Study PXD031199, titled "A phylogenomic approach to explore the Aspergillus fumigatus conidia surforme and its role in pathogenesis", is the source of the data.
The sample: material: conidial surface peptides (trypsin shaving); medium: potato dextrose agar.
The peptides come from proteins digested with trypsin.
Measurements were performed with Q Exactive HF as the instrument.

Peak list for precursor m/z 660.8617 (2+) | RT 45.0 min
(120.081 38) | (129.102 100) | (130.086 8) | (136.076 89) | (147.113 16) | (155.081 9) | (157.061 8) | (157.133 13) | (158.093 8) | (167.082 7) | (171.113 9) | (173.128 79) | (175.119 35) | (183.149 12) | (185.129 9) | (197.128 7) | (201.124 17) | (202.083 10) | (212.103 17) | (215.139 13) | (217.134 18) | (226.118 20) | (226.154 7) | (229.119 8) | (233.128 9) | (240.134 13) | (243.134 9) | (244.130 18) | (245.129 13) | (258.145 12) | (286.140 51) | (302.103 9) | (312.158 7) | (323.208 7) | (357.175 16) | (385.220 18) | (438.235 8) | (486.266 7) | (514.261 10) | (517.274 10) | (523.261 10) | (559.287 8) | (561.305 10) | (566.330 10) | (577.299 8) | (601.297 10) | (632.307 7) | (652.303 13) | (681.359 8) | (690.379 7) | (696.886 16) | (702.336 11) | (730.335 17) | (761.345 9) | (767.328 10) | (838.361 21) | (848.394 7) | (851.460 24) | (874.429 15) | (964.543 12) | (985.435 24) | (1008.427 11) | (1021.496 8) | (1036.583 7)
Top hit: GDLALGLDKYQK [98%]
Modifications: none
Molecular formula: C59H97N15O19
Precursor error: +0.3 ppm
Cleavages seen: 7 of 11
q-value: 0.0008
Protein match: peptidylprolyl isomerase (ALT_4646, A0AAN6BJW4)
Position in protein: 230-241
Termini: one end was not made by the enzyme
Peaks accounted for: 147.113 -> y1 | 438.235 -> y3 | 566.330 -> y4 | 681.359 -> y5 | 851.460 -> y7 | 964.543 -> y8 | 286.140 -> b3 | 357.175 -> b4 | 129.102 -> y1-H2O | 130.086 -> y1-NH3 | 258.145 -> a3 | 136.076 -> imm Y